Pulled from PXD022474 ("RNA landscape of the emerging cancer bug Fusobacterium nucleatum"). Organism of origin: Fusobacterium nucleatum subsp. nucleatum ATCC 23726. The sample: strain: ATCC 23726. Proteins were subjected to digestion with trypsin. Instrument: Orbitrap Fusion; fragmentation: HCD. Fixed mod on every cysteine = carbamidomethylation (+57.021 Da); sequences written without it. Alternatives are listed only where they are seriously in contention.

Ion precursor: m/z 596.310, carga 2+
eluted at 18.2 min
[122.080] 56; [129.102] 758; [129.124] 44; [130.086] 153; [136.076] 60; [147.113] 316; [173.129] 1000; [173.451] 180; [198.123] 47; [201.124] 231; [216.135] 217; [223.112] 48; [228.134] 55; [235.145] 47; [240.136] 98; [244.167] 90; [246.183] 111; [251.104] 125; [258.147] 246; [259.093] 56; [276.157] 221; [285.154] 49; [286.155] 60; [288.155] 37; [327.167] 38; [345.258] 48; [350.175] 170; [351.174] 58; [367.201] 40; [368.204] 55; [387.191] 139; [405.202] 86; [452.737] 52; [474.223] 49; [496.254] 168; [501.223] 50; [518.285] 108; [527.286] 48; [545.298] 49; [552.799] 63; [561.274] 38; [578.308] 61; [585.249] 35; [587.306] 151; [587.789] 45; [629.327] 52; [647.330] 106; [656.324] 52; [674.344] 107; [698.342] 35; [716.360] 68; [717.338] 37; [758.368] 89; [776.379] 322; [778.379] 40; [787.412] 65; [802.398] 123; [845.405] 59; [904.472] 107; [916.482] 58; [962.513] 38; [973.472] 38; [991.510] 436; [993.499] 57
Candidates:
#1 SLSKEEIEEK 99%
PTMs: none
Calculated mass: 1190.6030 Da
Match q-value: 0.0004
Protein: Glutamate--tRNA ligase (gltX, Q8RDZ8)
Organism: Fusobacterium nucleatum
Residues the ladder does not order: none
Ions assigned:
y1	147.113
y2	276.157
y3	405.202
y4	518.285
y5	647.330
y6	776.379
y7	904.472
y7 2+	452.737
y8	991.510
y8 2+	496.254
y9 2+	552.799
b2	201.124
b3	288.155
b5	545.298
b6	674.344
b7	787.412
b8	916.482
y1-H2O	129.102
y1-NH3	130.086
y2-H2O	258.147
y3-H2O	387.191
y5-H2O	629.327
y6-H2O	758.368
b5-H2O	527.286
b6-H2O	656.324
a2	173.129
precursor-H2O 2+	587.306
SK-H2O internal	198.123
SK internal	216.135
EE internal	259.093
SKEE internal	474.223
EEIE internal	501.223